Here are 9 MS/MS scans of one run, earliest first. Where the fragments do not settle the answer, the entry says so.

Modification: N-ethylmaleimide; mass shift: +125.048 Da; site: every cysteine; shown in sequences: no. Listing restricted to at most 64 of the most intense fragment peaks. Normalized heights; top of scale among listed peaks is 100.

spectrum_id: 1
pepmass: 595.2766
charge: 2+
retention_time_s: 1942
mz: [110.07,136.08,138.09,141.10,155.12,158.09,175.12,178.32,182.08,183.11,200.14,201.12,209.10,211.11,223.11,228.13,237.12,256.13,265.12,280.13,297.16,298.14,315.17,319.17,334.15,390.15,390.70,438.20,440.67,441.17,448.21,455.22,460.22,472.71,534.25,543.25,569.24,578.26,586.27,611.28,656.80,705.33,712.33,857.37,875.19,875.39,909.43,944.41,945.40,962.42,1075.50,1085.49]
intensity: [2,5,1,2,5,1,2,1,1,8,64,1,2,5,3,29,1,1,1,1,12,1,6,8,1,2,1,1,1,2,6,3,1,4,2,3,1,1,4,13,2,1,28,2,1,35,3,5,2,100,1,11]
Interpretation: NLSYTYESGR
Match confidence: very high, 99%
Elemental formula: C51H76N14O19
Calculated mass: 1188.5411 Da
Labelled peaks:
m/z 962.42: y8
m/z 200.14: a2
m/z 875.39: y7
m/z 228.13: b2
m/z 712.33: y6
m/z 611.28: y5
m/z 297.16: b3-H2O
m/z 183.11: int(LS-H2O)
m/z 319.17: y3
m/z 315.17: b3
m/z 448.21: y4
m/z 211.11: b2-NH3
m/z 944.41: y8-H2O
m/z 136.08: imm. Y
m/z 586.27: p-H2O^2+
m/z 472.71: y8-H2O^2+
m/z 175.12: y1
m/z 857.37: y7-H2O
m/z 945.40: y8-NH3
m/z 460.22: b4-H2O
m/z 265.12: int(YT)
m/z 298.14: b3-NH3
m/z 237.12: int(YT-CO)
m/z 1075.50: y9
m/z 438.20: y7^2+
m/z 201.12: int(LS)
m/z 158.09: y1-NH3

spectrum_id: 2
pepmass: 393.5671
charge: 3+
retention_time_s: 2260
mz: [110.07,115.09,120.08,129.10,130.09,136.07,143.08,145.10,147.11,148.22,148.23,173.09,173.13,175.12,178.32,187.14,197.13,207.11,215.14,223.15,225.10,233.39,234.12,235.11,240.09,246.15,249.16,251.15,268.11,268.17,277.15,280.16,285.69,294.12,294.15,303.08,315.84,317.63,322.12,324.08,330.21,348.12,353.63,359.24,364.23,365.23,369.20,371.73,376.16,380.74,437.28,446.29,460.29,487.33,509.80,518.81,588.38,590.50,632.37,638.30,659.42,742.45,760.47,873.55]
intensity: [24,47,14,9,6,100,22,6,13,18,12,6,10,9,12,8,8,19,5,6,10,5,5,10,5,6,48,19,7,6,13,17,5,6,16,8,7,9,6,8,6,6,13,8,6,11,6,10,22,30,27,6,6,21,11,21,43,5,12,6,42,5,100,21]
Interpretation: AAYLTATALRK
Match confidence: very high, 99%
Elemental formula: C53H91N15O15
Calculated mass: 1177.6819 Da
Labelled peaks:
m/z 136.07: imm. Y
m/z 760.47: y7
m/z 249.16: int(YL-CO)
m/z 115.09: a2
m/z 588.38: y5
m/z 659.42: y6
m/z 380.74: y7^2+
m/z 437.28: y8^2+
m/z 143.08: b2
m/z 518.81: y9^2+
m/z 873.55: y8
m/z 487.33: y4
m/z 207.11: int(AY-CO)
m/z 277.15: int(YL)
m/z 147.11: y1
m/z 509.80: y9-H2O^2+
m/z 235.11: int(AY)
m/z 371.73: y7-H2O^2+
m/z 129.10: y1-H2O
m/z 197.13: int(LT-H2O)
m/z 187.14: int(LT-CO)
m/z 330.21: y6^2+
m/z 145.10: int(TA-CO)
m/z 130.09: y1-NH3
m/z 173.09: int(TA)
m/z 742.45: y7-H2O
m/z 215.14: int(LT)
m/z 285.69: y5-H2O^2+

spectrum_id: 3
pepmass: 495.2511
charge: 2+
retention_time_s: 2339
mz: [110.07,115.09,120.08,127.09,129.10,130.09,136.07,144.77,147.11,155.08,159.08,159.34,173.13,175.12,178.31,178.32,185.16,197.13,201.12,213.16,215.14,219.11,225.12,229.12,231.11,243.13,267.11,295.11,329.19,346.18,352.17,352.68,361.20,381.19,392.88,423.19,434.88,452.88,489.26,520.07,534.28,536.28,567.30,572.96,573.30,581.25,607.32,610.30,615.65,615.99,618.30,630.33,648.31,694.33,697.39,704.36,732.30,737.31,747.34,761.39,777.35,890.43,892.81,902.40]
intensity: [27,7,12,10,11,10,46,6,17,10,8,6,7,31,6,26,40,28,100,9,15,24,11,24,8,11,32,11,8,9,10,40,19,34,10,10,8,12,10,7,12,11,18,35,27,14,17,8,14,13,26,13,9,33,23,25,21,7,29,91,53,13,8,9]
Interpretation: DLGPALM(ox)EK
Match confidence: very high, 99%
Elemental formula: C42H72N10O15S
Calculated mass: 988.4899 Da
Labelled peaks:
m/z 201.12: a2
m/z 761.39: y7
m/z 352.68: y6^2+
m/z 381.19: y7^2+
m/z 704.36: y6
m/z 229.12: b2
m/z 697.39: y7-CH4SO
m/z 607.32: y5
m/z 147.11: y1
m/z 129.10: y1-H2O
m/z 536.28: y4
m/z 423.19: y3
m/z 130.09: y1-NH3

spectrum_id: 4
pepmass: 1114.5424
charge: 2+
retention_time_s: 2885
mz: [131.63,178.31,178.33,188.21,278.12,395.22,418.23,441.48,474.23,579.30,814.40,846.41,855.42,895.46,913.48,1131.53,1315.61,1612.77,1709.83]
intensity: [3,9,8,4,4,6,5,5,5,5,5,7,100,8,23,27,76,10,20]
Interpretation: FVGTNPPTVPSPPSSSNGSPSSK
Match confidence: high, 90%
Elemental formula: C96H150N26O35
Calculated mass: 2227.0757 Da
Labelled peaks:
m/z 855.42: y18^2+
m/z 1315.61: y14
m/z 1131.53: y12
m/z 913.48: b9
m/z 1709.83: y18
m/z 1612.77: y17
m/z 895.46: b9-H2O
m/z 846.41: y18-H2O^2+
m/z 418.23: y4
m/z 814.40: b8

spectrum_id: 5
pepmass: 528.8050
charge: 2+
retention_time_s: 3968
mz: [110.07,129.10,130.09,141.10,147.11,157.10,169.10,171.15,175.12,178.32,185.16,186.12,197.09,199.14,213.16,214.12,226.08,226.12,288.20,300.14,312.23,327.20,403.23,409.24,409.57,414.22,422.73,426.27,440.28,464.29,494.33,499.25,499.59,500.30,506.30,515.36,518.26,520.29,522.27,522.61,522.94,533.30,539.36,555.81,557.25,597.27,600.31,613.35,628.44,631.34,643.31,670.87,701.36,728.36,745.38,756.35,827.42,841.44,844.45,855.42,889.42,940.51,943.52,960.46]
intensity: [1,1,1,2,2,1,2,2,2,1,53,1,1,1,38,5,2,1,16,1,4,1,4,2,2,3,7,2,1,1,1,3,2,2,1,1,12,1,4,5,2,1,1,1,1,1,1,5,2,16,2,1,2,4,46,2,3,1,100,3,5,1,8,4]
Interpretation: LVVNLDDLR
Match confidence: very high, 99%
Elemental formula: C46H81N13O15
Calculated mass: 1055.5975 Da
Labelled peaks:
m/z 844.45: y7
m/z 185.16: a2
m/z 745.38: y6
m/z 213.16: b2
m/z 288.20: y2
m/z 631.34: y5
m/z 518.26: y4
m/z 943.52: y8
m/z 422.73: y7^2+
m/z 214.12: int(VN)
m/z 403.23: y3
m/z 728.36: y6-NH3
m/z 312.23: b3
m/z 414.22: y7-NH3^2+
m/z 827.42: y7-NH3
m/z 426.27: b4
m/z 175.12: y1
m/z 171.15: int(VV-CO)
m/z 199.14: int(VV)
m/z 327.20: int(VNL)
m/z 520.29: p-NH3^2+
m/z 539.36: b5
m/z 186.12: int(VN-CO)

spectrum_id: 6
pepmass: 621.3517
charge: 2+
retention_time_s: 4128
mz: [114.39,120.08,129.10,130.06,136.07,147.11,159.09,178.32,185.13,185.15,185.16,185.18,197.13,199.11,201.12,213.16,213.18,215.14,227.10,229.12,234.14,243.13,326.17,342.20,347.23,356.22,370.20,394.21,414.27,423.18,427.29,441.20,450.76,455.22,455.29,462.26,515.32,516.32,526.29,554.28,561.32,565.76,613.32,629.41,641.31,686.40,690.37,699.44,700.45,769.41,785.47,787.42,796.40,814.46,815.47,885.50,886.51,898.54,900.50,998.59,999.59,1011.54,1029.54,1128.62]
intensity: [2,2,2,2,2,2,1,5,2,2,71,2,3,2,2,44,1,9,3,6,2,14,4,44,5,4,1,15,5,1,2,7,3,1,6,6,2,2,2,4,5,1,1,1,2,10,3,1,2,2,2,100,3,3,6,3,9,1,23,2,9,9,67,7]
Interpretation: LVELPEVDLSK
Match confidence: very high, 99%
Elemental formula: C56H96N12O19
Calculated mass: 1240.6915 Da
Labelled peaks:
m/z 787.42: y7
m/z 185.16: a2
m/z 1029.54: y9
m/z 342.20: b3
m/z 213.16: b2
m/z 900.50: y8
m/z 394.21: y7^2+
m/z 243.13: int(EL)
m/z 215.14: int(EL-CO)
m/z 1011.54: y9-H2O
m/z 441.20: int(PEVD)
m/z 1128.62: y10
m/z 455.29: b4
m/z 462.26: y4
m/z 229.12: int(VE)
m/z 561.32: y5
m/z 347.23: y3
m/z 326.17: int(PEV)
m/z 554.28: int(PEVDL)
m/z 227.10: int(PE)
m/z 450.76: y8^2+
m/z 690.37: y6
m/z 427.29: a4
m/z 641.31: int(PEVDLS)
m/z 201.12: int(LS)
m/z 147.11: y1
m/z 234.14: y2
m/z 199.11: int(PE-CO)
m/z 129.10: y1-H2O
m/z 769.41: y7-H2O

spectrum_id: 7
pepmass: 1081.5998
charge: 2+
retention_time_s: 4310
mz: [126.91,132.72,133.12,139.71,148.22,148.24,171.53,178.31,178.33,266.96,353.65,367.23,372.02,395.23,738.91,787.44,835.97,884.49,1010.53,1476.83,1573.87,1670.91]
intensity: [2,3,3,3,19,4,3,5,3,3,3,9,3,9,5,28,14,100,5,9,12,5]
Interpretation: (pyro)-QLGIPPPPPSQAADVRPTLPK
Match confidence: low, 60%
Labelled peaks:
m/z 884.49: y17^2+
m/z 787.44: y15^2+
m/z 835.97: y16^2+
m/z 1573.87: y15
m/z 367.23: a4
m/z 395.23: b4
m/z 1476.83: y14
m/z 738.91: y14^2+
m/z 1670.91: y16

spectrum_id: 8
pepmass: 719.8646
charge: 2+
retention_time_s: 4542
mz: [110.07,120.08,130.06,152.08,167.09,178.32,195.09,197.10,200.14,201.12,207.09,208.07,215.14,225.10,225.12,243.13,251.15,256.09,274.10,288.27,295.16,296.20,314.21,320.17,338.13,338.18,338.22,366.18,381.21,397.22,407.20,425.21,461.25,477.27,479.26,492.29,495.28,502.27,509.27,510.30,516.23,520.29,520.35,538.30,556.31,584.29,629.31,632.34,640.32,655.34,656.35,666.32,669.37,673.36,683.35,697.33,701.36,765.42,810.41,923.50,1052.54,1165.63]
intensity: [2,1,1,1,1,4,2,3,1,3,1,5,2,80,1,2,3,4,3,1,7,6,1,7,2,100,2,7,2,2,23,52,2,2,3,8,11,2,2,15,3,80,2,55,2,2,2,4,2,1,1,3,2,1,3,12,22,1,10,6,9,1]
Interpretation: GSEIEIIGMGASFK
Match confidence: high, 90%
Elemental formula: C63H103N15O21S
Calculated mass: 1437.7174 Da
Labelled peaks:
m/z 697.33: y7
m/z 810.41: y8
m/z 1052.54: y10
m/z 923.50: y9
m/z 256.09: b3-H2O
m/z 274.10: b3
m/z 516.23: b5
m/z 640.32: y6
m/z 509.27: y5
m/z 381.21: y3
m/z 629.31: b6
m/z 1165.63: y11
m/z 120.08: imm. F

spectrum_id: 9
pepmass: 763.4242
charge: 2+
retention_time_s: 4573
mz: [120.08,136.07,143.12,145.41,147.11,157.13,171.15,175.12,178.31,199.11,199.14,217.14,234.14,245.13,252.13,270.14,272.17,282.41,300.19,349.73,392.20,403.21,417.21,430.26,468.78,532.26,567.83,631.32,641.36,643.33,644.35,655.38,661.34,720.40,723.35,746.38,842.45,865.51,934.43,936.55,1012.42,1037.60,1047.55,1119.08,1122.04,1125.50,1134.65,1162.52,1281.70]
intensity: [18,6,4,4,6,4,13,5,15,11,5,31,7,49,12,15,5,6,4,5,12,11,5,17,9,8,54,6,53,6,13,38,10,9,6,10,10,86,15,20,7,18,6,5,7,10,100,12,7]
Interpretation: MLFPTAPLPQPVSK
Match confidence: very high, 99%
Elemental formula: C72H116N16O18S
Calculated mass: 1524.8374 Da
From protein: Uncharacterized protein (FGENESH: predicted gene_8.84, A0A0K3CHH2)
Taxon: Rhodotorula toruloides
Labelled peaks:
m/z 1134.65: y11
m/z 865.51: y8
m/z 567.83: y11^2+
m/z 641.36: y12^2+
m/z 245.13: b2
m/z 655.38: y6
m/z 217.14: a2
m/z 936.55: y9
m/z 1037.60: y10
m/z 120.08: imm. F
m/z 430.26: y4
m/z 270.14: int(PTA)
m/z 392.20: b3
m/z 252.13: int(PTA-H2O)
m/z 199.11: int(PT)
m/z 661.34: b6
m/z 468.78: y9^2+
m/z 234.14: y2
m/z 1281.70: y12
m/z 147.11: y1
m/z 643.33: b6-H2O
m/z 417.21: int(FPTA)

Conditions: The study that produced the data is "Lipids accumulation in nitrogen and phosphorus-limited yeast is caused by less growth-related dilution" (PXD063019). Species in the dataset: Yarrowia lipolytica and Rhodotorula toruloides. The sample: strain: IFO0880; material: cells; method: label-free data-dependent acquisition, Orbitrap Fusion Lumos. The digestion used trypsin. Fragmentation = HCD.